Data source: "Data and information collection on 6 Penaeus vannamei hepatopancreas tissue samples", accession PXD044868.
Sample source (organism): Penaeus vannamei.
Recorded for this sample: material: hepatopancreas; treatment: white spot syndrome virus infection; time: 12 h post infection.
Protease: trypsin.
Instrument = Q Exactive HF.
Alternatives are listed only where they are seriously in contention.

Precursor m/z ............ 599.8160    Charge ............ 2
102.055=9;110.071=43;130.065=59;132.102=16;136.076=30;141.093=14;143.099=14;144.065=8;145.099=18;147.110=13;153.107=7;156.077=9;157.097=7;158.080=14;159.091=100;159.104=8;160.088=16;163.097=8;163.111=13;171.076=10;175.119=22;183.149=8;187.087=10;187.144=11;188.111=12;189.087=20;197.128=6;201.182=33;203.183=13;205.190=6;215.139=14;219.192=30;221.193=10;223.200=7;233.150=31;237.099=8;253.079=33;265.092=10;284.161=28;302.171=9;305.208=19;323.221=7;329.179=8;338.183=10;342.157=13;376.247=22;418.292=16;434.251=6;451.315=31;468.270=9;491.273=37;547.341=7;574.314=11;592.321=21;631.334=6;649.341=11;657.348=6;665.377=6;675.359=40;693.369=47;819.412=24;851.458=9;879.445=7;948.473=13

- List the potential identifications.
  (itraq8)-ADTTWSTL
How sure: high, 99%
Close rivals: none

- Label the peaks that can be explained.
  159.09  Imm-W
693.37  b4
675.36  b4-H2O
491.27  b2
233.15  y2
376.25  b1
592.32  b3
305.21  cleaved tag
132.10  y1
215.14  y2-H2O
948.47  b6-H2O
574.31  b3-H2O
302.17  y3-H2O
879.45  b5
665.38  a4

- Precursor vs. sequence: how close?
  Using the theoretical m/z of 599.8165, one obtains an error of -0.8 ppm.